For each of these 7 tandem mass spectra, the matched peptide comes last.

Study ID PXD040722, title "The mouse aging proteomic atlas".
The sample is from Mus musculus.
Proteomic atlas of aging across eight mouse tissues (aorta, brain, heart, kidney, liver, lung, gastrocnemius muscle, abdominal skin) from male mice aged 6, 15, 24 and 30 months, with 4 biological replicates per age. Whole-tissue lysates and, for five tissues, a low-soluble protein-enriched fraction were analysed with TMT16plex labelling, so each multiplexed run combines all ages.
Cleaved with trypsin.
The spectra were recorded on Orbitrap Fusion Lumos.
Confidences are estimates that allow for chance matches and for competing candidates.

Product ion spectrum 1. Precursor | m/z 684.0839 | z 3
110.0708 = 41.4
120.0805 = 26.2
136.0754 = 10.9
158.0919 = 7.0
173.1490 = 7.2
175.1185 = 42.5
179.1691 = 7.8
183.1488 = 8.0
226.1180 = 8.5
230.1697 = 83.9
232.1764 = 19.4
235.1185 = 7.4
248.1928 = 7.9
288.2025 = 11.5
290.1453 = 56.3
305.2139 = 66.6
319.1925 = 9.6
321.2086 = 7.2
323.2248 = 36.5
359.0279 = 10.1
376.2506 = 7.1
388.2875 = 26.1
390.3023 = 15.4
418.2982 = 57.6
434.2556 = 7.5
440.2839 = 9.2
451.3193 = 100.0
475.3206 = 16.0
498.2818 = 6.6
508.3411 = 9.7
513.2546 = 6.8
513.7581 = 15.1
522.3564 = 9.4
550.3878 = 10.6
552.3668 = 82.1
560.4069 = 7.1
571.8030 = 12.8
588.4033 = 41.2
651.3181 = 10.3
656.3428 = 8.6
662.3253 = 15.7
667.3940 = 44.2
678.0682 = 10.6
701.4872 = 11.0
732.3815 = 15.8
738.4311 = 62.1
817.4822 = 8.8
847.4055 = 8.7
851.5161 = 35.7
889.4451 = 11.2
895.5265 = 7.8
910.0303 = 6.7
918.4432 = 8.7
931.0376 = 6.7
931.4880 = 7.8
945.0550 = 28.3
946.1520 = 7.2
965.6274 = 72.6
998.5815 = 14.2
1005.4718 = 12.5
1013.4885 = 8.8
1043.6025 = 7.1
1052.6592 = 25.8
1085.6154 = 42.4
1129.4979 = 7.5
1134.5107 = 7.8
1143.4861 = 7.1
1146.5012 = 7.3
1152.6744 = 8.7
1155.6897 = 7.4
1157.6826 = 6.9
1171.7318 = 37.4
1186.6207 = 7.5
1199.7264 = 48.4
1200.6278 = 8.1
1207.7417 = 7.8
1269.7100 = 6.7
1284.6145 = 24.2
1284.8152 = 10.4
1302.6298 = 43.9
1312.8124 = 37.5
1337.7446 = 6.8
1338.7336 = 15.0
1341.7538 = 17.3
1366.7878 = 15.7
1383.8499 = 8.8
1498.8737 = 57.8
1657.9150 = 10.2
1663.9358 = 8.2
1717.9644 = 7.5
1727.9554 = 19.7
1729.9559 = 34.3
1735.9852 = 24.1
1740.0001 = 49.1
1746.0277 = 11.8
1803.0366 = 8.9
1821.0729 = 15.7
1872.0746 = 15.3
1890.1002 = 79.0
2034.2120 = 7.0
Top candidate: [+304.2071]-LK[+304.2071]DSFLADTK[+304.2071] (prob. 0.99)
Annotated peaks: 120.0805 immonium F, 305.2139 cleaved tag, 390.3023 a1, 418.2982 b1, 451.3193 y1, 552.3668 y2, 667.3940 y3, 738.4311 y4, 851.5161 y5, 965.6274 b3, 998.5815 y6, 1052.6592 b4, 1085.6154 y7, 1171.7318 a5, 1199.7264 b5, 1284.8152 a6, 1312.8124 b6, 1383.8499 b7, 1498.8737 b8

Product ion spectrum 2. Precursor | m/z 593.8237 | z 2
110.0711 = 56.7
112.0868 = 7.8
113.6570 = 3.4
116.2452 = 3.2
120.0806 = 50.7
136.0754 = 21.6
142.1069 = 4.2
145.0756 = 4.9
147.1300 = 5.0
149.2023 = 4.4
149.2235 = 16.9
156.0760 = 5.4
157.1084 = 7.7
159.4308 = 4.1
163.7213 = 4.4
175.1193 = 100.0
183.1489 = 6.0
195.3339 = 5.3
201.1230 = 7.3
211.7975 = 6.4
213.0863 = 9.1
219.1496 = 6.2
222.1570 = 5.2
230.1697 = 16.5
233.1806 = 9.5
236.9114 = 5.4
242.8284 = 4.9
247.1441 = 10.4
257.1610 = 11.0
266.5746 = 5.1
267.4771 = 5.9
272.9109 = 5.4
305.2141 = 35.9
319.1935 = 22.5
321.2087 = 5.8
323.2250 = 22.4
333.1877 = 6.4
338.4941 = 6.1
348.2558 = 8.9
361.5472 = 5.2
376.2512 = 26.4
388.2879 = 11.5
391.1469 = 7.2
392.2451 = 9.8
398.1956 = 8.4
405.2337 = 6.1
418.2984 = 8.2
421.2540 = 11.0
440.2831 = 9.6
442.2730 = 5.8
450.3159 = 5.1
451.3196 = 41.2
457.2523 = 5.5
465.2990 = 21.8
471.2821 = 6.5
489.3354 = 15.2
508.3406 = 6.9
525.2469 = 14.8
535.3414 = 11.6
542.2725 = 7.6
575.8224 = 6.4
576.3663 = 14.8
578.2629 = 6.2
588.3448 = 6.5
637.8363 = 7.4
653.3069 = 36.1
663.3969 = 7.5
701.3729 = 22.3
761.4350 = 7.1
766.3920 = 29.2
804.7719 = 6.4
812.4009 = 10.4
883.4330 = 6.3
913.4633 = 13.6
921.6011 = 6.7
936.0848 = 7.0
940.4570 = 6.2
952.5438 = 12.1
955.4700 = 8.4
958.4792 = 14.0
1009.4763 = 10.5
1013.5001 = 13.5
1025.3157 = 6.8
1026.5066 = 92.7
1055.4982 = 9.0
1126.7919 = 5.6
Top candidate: [+304.2071]-AC[+45.9877]QIFVR (prob. 0.90)
Protein's organism: Mus musculus
Annotated peaks: 112.0868 immonium R-17, 120.0806 immonium F, 157.1084 y1-18, 175.1193 y1, 257.1610 y2-17, 305.2141 cleaved tag, 348.2558 a1, 376.2512 b1, 391.1469 internal C[+45.9877]QI, 421.2540 y3, 525.2469 b2, 653.3069 b3, 766.3920 b4, 913.4633 b5

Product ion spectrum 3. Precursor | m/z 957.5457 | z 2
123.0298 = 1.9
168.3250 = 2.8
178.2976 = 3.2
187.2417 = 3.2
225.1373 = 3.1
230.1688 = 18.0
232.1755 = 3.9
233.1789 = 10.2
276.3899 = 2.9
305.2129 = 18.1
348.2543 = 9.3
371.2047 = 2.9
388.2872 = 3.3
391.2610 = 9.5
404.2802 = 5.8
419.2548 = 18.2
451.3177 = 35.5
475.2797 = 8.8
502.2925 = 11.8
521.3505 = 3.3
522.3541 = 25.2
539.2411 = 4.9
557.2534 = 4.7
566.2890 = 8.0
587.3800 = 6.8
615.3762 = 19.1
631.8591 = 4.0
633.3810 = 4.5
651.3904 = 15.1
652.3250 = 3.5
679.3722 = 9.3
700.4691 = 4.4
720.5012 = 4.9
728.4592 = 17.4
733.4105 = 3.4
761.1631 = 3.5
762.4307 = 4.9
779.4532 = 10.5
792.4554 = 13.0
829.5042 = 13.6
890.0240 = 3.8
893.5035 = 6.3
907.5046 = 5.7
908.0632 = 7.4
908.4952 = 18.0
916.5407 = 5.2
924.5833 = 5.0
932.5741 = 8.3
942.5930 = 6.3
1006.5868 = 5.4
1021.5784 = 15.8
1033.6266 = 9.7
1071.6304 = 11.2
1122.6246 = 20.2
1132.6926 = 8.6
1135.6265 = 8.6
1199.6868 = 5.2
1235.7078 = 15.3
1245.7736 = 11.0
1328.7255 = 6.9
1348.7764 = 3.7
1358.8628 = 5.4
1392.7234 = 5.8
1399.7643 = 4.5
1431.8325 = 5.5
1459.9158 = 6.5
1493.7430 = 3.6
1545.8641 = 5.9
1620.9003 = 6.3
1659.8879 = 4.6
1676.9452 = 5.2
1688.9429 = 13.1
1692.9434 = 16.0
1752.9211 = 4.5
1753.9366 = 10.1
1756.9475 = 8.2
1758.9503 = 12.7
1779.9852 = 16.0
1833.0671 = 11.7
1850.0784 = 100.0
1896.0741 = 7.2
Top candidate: [+304.2071]-NM[+15.9949]LLTLEQEAK[+304.2071] (prob. 0.99)
Protein's organism: Mus musculus
Annotated peaks: 305.2129 cleaved tag, 391.2610 a1, 419.2548 b1, 451.3177 y1, 502.2925 y6-18(2+), 522.3541 y2, 566.2890 b2, 615.3762 b3-64, 633.3810 y3-18, 651.3904 y3, 679.3722 b3, 728.4592 b4-64, 762.4307 y4-17, 779.4532 y4, 792.4554 b4, 829.5042 b5-64, 893.5035 b5, 908.4952 y5, 942.5930 b6-64, 1006.5868 b6, 1021.5784 y6, 1071.6304 b7-64, 1122.6246 y7, 1135.6265 b7, 1199.6868 b8-64, 1235.7078 y8, 1328.7255 b9-64, 1392.7234 b9, 1399.7643 b10-64, 1431.8325 y10-64

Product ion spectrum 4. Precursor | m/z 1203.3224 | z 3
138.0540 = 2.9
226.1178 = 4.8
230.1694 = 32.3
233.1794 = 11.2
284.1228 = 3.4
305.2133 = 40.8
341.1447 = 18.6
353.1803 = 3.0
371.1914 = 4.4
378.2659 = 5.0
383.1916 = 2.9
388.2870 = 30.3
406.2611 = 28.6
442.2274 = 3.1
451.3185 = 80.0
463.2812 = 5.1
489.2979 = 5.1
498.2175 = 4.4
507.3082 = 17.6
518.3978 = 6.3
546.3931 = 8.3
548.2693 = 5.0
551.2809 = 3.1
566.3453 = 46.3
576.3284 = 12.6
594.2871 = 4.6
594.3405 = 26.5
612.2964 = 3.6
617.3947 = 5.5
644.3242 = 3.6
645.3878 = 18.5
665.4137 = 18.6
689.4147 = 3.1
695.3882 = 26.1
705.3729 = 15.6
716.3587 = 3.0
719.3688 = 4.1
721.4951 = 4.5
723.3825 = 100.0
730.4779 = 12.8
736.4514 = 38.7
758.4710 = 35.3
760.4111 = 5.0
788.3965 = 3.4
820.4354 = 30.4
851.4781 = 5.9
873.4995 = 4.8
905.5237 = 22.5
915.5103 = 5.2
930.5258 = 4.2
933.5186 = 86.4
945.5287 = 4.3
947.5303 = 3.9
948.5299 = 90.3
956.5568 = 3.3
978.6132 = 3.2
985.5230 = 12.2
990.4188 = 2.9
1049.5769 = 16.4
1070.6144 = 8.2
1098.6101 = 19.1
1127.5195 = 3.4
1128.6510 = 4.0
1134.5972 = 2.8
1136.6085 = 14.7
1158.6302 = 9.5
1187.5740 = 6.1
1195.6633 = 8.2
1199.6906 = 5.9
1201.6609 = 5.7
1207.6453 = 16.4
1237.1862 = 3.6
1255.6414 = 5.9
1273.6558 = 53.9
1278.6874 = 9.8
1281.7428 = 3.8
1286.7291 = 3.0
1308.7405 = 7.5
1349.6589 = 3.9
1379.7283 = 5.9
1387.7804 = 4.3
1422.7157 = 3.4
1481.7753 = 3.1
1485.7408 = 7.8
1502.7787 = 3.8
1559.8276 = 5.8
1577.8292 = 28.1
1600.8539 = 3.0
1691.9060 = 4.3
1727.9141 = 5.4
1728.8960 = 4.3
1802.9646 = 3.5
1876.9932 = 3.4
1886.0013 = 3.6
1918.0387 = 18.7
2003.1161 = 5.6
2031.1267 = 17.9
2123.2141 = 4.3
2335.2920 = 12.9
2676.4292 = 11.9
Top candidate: [+304.2071]-TTSEPLPQDPDK[+304.2071]LPTTAASTPDAVDK[+304.2071] (prob. 0.99)
Protein's organism: Mus musculus
Annotated peaks: 226.1178 internal PQ, 284.1228 internal PDA, 305.2133 cleaved tag, 341.1447 internal PQD, 371.1914 internal PTTA, 378.2659 a1, 383.1916 internal PDAV, 406.2611 b1, 442.2274 internal PTTAA, 451.3185 y1, 489.2979 b2-18, 498.2175 internal PDAVD, 507.3082 b2, 518.3978 internal K[+304.2071]L-28, 546.3931 internal K[+304.2071]L, 551.2809 internal PLPQD, 566.3453 y2, 576.3284 b3-18, 594.3405 b3, 645.3878 internal PDK[+304.2071], 665.4137 y3, 695.3882 a4, 705.3729 b4-18, 723.3825 b4, 736.4514 y4, 758.4710 internal PDK[+304.2071]L, 760.4111 internal DPDK[+304.2071], 820.4354 b5, 851.4781 y5, 905.5237 a6, 915.5103 b6-18, 930.5258 y6-18, 933.5186 b6, 948.5299 y6, 985.5230 internal PQDPDK[+304.2071], 1049.5769 y7, 1136.6085 y8, 1158.6302 b8, 1207.6453 y9, 1255.6414 b9-18, 1273.6558 b9, 1278.6874 y10, 1379.7283 y11, 1485.7408 b11, 1559.8276 y13-18, 1577.8292 y13, 1918.0387 b12, 2003.1161 a13, 2031.1267 b13, 2123.2141 y15, 2335.2920 y17

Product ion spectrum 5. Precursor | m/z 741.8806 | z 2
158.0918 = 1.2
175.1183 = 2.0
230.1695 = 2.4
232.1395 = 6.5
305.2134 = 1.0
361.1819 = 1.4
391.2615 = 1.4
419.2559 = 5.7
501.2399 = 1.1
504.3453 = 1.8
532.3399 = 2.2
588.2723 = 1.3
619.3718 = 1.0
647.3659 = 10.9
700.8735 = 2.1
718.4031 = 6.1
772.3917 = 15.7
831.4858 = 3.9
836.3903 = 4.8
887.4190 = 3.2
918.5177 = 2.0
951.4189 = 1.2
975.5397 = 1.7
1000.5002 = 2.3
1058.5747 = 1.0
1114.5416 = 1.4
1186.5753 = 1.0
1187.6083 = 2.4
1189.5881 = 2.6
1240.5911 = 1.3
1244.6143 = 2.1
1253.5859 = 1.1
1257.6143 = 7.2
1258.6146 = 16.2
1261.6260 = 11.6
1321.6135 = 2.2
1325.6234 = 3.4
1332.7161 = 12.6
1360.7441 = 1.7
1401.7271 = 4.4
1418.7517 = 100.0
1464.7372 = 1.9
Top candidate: [+304.2071]-NIDALSGM[+15.9949]EGR (prob. 0.99)
Protein's organism: Mus musculus
Annotated peaks: 158.0918 y1-17, 175.1183 y1, 232.1395 y2, 305.2134 cleaved tag, 361.1819 y3, 391.2615 a1, 419.2559 b1, 501.2399 y5-64, 504.3453 a2, 532.3399 b2, 588.2723 y6-64, 619.3718 a3, 647.3659 b3, 718.4031 b4, 772.3917 y8-64, 831.4858 b5, 836.3903 y8, 887.4190 y9-64, 918.5177 b6, 951.4189 y9, 975.5397 b7, 1000.5002 y10-64, 1058.5747 b8-64

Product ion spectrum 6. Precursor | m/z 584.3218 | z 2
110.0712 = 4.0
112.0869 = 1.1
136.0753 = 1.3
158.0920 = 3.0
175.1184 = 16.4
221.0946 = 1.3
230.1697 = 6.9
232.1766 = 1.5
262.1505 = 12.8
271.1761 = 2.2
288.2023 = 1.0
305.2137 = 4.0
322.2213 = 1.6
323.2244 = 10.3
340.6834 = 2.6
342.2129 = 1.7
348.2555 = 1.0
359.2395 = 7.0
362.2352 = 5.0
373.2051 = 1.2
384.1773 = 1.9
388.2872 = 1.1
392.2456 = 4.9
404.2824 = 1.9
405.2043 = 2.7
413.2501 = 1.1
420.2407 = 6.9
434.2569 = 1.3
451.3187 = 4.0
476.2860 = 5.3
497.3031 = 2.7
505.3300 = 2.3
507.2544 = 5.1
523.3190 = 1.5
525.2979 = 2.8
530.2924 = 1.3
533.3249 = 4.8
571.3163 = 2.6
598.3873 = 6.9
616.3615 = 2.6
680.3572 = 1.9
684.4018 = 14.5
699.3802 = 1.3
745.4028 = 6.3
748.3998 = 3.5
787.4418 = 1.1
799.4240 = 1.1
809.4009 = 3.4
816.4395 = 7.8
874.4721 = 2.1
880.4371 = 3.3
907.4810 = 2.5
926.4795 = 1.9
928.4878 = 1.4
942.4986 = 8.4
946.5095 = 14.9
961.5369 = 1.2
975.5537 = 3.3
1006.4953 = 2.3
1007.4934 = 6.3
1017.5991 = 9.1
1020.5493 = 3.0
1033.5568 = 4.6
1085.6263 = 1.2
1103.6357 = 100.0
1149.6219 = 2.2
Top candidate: [+304.2071]-DLM[+15.9949]EAIR (prob. 0.98)
Protein's organism: Mus musculus
Annotated peaks: 112.0869 immonium R-17, 158.0920 y1-17, 175.1184 y1, 271.1761 y2-17, 288.2023 y2, 305.2137 cleaved tag, 342.2129 y3-17, 359.2395 y3, 392.2456 a1, 420.2407 b1, 505.3300 a2, 533.3249 b2, 571.3163 y5-64, 616.3615 b3-64, 680.3572 b3, 684.4018 y6-64, 745.4028 b4-64, 748.3998 y6, 809.4009 b4, 816.4395 b5-64, 880.4371 b5

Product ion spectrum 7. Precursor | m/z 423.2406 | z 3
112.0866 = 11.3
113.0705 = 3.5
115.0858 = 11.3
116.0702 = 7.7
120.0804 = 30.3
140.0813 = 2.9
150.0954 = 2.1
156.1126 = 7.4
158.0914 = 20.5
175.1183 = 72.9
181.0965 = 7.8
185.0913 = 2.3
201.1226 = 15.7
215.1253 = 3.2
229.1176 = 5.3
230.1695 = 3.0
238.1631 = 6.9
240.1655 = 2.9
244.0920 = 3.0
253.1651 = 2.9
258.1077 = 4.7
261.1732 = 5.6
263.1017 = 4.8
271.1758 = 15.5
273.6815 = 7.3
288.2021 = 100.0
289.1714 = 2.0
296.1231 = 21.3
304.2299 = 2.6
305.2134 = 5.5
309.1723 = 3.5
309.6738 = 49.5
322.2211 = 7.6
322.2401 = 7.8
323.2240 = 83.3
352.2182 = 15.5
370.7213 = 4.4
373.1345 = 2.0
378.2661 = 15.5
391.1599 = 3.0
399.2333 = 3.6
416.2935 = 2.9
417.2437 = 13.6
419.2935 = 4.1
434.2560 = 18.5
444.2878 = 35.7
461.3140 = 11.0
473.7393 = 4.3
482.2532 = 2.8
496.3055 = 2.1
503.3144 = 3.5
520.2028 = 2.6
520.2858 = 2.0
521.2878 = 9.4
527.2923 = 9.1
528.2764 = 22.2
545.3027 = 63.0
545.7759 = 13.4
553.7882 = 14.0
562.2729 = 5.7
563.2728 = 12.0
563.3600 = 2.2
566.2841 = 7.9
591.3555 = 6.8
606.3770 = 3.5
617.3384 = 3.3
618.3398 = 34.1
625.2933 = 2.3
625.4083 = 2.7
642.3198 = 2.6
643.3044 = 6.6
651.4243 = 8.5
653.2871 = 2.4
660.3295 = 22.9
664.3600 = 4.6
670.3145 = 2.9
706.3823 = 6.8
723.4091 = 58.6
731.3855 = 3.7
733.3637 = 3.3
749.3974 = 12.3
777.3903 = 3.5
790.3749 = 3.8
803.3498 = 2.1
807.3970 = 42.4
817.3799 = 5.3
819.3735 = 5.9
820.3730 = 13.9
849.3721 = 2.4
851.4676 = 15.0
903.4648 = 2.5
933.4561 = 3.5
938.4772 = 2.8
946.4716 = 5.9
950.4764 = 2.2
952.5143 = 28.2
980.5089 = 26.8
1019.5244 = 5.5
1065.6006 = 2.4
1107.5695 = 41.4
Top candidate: [+304.2071]-RFDQELR (prob. 0.99)
Annotated peaks: 112.0866 immonium R-17, 120.0804 immonium F, 158.0914 y1-17, 175.1183 y1, 244.0920 internal DQ, 258.1077 internal QE, 263.1017 internal FD, 271.1758 y2-17, 288.2021 y2, 305.2134 cleaved tag, 373.1345 internal DQE, 391.1599 internal FDQ, 399.2333 y3-18, 417.2437 y3, 461.3140 b1, 520.2028 internal FDQE, 527.2923 y4-18, 528.2764 y4-17, 545.3027 y4, 591.3555 b2-17, 642.3198 y5-18, 643.3044 y5-17, 660.3295 y5, 706.3823 b3-17, 723.4091 b3, 790.3749 y6-17, 807.3970 y6, 851.4676 b4, 952.5143 a5, 980.5089 b5